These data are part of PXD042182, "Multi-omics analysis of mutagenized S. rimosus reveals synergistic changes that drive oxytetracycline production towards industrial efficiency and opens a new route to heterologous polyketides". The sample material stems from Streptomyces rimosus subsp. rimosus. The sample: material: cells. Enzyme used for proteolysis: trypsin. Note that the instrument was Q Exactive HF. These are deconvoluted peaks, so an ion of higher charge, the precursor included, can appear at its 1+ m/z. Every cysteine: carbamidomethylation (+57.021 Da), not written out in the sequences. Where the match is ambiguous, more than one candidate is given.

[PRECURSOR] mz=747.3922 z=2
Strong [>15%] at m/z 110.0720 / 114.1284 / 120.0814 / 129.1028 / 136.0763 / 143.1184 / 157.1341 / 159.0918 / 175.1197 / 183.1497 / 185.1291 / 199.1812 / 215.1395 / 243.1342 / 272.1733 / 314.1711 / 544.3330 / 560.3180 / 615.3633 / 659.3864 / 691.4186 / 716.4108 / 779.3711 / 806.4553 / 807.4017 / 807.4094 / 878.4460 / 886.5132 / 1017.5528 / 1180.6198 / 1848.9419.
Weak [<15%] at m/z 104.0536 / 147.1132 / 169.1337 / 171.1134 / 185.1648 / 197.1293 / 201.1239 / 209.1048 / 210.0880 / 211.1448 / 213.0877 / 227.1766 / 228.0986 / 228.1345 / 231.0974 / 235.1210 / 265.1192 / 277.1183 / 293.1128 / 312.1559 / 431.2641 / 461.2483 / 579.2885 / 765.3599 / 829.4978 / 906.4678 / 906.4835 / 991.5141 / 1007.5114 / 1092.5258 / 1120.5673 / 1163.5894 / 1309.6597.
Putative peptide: ALEYMGLTAGQALR (0.99)
Mods: none; Chemical formula: C65H108N18O20S; Theoretical neutral mass: 1492.7708 Da; Bond coverage: 8 of 13; Protein: 3-isopropylmalate dehydratase large subunit (leuC2, A0ABY3YYR6)
Ions assigned: imm(M) at 104.0536 | imm(Y) at 136.0763 | a2 at 157.1341 | y1 at 175.1197 | b2 at 185.1291 | b3 at 314.1711 | y6 at 615.3633 | y7 at 716.4108 | y8 at 829.4978 | y9 at 886.5132 | y10 at 1017.5528 | y11-NH3 at 1163.5894 | y11 at 1180.6198 | y12 at 1309.6597